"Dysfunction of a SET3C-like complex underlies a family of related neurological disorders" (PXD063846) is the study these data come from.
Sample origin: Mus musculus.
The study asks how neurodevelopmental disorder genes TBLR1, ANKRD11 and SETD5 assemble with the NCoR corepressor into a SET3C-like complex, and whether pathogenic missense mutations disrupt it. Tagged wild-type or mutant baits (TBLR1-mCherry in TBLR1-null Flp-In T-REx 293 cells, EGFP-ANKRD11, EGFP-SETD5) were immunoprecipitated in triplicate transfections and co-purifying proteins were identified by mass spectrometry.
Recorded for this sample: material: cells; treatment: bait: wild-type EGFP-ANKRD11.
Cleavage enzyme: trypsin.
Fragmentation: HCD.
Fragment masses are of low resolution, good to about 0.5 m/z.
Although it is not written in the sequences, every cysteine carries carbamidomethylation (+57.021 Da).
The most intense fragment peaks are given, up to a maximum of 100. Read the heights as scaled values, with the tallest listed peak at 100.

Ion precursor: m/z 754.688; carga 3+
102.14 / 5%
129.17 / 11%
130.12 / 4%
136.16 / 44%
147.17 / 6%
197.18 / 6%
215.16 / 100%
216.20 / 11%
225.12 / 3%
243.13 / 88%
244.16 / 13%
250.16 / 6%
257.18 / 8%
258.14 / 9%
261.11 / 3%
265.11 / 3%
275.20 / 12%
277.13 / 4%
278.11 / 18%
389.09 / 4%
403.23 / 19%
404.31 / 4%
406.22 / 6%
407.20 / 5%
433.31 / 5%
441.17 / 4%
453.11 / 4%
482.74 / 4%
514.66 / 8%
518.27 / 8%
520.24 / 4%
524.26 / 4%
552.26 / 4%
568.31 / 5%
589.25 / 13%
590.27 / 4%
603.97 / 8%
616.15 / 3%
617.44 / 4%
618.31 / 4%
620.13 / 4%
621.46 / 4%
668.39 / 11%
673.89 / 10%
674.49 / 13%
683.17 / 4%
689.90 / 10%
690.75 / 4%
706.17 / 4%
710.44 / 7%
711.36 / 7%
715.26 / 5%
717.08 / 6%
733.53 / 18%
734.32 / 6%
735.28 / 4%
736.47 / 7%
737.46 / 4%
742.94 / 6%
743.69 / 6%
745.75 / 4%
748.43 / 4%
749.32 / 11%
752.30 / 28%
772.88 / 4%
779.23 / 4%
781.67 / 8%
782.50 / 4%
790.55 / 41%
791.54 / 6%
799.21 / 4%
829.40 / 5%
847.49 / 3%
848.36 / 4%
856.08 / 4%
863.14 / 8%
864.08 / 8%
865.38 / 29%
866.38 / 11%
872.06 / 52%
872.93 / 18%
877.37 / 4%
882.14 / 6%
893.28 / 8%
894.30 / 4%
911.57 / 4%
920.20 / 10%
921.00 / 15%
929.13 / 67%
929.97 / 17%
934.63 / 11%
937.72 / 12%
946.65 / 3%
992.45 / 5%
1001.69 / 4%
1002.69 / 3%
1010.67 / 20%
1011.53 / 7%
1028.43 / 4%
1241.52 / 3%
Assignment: LEYNYNSHNVYIM[Dioxidation]ADKQK
Chance of being right: 0.90
Mods: dioxidation on M13 | Explained intensity: 56% | Bond coverage: 16 of 17 | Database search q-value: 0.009 | Organism: Aequorea victoria
Peak assignments: Imm-Y (136.16); y1 (147.17); a2 (215.16); b2-H2O (225.12); b2 (243.13); y2-NH3 (258.14); y2 (275.20); y3 (403.23); y3 isotope (404.31); b3 (406.22); y4 (518.27); b4 (520.24); b9^2+ (568.31); y5 (589.25); y5 isotope (590.27); y10^2+ (621.46); b5 (683.17); y11^2+ (689.90); y12^2+ (733.53); y6 (752.30); y13^2+ (790.55); y7-NH3 (848.36); y7 (865.38); y14^2+ (872.06); y15^2+ (929.13); y16^2+ (1010.67); y8 (1028.43); y10 (1241.52)